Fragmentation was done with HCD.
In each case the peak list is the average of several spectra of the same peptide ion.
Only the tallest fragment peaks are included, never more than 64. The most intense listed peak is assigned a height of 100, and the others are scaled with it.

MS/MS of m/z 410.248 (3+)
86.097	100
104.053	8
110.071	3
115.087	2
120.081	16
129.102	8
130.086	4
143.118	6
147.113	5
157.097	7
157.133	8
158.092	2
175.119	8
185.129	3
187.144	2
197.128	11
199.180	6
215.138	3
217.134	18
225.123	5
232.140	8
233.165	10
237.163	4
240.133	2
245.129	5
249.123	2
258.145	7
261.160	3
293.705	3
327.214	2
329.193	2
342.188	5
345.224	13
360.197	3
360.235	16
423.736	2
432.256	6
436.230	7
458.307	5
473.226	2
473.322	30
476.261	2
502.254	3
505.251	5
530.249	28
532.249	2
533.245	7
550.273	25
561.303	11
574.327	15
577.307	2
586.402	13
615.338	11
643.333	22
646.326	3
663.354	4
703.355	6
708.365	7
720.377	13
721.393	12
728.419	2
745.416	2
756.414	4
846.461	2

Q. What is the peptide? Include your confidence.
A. RAGGMGLILGRK, 99%

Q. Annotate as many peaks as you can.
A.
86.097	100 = imm(L/I)
104.053	8 = imm(M)
110.071	3 = ?
115.087	2 = ?
120.081	16 = ?
129.102	8 = y1-H2O
130.086	4 = y1-NH3
143.118	6 = ?
147.113	5 = y1
157.097	7 = ?
157.133	8 = ?
158.092	2 = ?
175.119	8 = ?
185.129	3 = ?
187.144	2 = ?
197.128	11 = ?
199.180	6 = ?
215.138	3 = ?
217.134	18 = ?
225.123	5 = ?
232.140	8 = ?
233.165	10 = ?
237.163	4 = y4^2+
240.133	2 = ?
245.129	5 = ?
249.123	2 = ?
258.145	7 = ?
261.160	3 = ?
293.705	3 = y5^2+
327.214	2 = internal-LGR
329.193	2 = ?
342.188	5 = b4
345.224	13 = ?
360.197	3 = ?
360.235	16 = y3
423.736	2 = ?
432.256	6 = ?
436.230	7 = ?
458.307	5 = ?
473.226	2 = b5
473.322	30 = y4
476.261	2 = ?
502.254	3 = a6
505.251	5 = ?
530.249	28 = b6
532.249	2 = ?
533.245	7 = ?
550.273	25 = ?
561.303	11 = ?
574.327	15 = ?
577.307	2 = ?
586.402	13 = y5
615.338	11 = a7
643.333	22 = b7
646.326	3 = ?
663.354	4 = ?
703.355	6 = ?
708.365	7 = ?
720.377	13 = ?
721.393	12 = ?
728.419	2 = a8
745.416	2 = ?
756.414	4 = b8
846.461	2 = ?

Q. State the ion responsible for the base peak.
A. The peak at m/z 86.097 is the ion imm(L/I), which here means the immonium ion of leucine or isoleucine.

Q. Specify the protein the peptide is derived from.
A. Fructose-bisphosphate aldolase class 1 (fbaB, P0A991), residues 311 to 322.

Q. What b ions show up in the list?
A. b4, b5, b6, b7 and b8.

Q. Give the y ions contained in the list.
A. y1, y3, y4 and y5.